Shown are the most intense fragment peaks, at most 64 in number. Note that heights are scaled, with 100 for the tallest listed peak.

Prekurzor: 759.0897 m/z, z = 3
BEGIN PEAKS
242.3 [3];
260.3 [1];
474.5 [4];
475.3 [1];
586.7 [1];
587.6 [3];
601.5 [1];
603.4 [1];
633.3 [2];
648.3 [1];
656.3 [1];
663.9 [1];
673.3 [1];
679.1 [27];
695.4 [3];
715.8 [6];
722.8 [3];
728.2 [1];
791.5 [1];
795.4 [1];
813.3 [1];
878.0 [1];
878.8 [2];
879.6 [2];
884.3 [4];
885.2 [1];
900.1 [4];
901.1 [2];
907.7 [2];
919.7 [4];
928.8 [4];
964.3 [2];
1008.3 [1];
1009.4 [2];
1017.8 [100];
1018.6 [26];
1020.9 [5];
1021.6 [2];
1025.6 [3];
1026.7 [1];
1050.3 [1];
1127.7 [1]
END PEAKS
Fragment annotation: 587.6 (y10(2+)); 722.8 (y12(2+) +NR); 884.3 (y14(2+) +WH); 919.7 (y15(2+) +A); 1017.8 (y17(2+) +PV); 679.1 (y17(3+)); 242.3 (b2 +IQ); 695.4 (b6); 1020.9 (b17(2+))
Possible sequences:
- IQPVAWHNRITLRVELLGC(+57.02) (0.99)
PTMs: carbamidomethylation on C19; Calculated mass: 2274.2419 Da; Explained intensity: 65%; Bond coverage: 7 of 18; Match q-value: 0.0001; Precursor neutral mass: 2274.247 Da

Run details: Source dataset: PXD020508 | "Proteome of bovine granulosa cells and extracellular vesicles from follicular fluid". Sampled organism(s): Bos taurus. Sample conditions: material: follicular fluid extracellular vesicles; setting: small antral follicles 3-6 mm; extract: SDS-PAGE 10 bands, in-gel trypsin digest. The digesting enzyme was trypsin. The spectra were recorded on LTQ Orbitrap Velos. Fragment tolerance: 0.5 m/z.